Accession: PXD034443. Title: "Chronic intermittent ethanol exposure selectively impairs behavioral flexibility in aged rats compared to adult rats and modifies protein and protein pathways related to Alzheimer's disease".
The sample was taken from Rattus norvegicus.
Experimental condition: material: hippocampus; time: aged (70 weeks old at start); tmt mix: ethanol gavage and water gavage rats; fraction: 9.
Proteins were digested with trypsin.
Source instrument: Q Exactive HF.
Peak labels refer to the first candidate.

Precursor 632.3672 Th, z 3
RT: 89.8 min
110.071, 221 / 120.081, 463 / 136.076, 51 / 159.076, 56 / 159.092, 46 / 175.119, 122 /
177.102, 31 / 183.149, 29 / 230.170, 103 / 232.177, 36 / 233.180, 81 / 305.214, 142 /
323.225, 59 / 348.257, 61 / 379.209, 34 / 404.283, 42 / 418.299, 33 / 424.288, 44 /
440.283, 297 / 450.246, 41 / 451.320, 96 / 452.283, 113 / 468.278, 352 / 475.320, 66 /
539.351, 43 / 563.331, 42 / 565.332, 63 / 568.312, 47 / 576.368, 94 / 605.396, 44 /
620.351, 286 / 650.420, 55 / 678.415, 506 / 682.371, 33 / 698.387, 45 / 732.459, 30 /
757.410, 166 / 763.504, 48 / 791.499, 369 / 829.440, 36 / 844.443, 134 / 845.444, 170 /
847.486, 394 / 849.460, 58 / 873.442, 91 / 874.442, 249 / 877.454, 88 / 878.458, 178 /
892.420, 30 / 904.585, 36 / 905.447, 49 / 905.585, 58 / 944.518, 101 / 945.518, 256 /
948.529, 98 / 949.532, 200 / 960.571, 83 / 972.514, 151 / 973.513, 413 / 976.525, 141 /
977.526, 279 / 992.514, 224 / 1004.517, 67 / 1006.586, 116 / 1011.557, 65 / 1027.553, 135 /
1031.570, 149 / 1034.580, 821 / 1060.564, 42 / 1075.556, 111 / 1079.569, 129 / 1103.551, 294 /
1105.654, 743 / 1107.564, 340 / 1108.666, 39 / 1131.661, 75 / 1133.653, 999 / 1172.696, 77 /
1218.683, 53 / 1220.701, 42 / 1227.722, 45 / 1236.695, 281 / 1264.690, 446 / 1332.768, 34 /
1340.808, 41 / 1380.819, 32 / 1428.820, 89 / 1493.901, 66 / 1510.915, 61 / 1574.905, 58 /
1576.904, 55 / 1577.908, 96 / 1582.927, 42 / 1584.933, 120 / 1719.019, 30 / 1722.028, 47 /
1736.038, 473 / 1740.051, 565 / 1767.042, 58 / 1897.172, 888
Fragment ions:
y_1 +R: 175.119
y_4 +GAF: 450.246
y_5 +L: 563.331
y_6 +G: 620.351
y_7 +H: 757.410
y_7++: 379.209
y_8 +S: 844.443
b_1 +(+304.21)-Y: 468.278
b_2 +P: 565.332
b_3 +L: 678.415
b_4 +I: 791.499
b_5 +I: 904.585
b_9: 1332.768
a_1: 440.283
a_3: 650.420
a_4: 763.504
imm(H): 110.071
imm(F): 120.081
imm(Y): 136.076
intact tag: 305.214
Peptide: (+304.21)-YPLIIFSHGLGAFR (99%)
Precursor error: +0.4 ppm
Bonds covered: 11 of 13
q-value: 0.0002
Precursor neutral mass: 1894.080 Da
Residues whose order the peaks leave open: G11-F13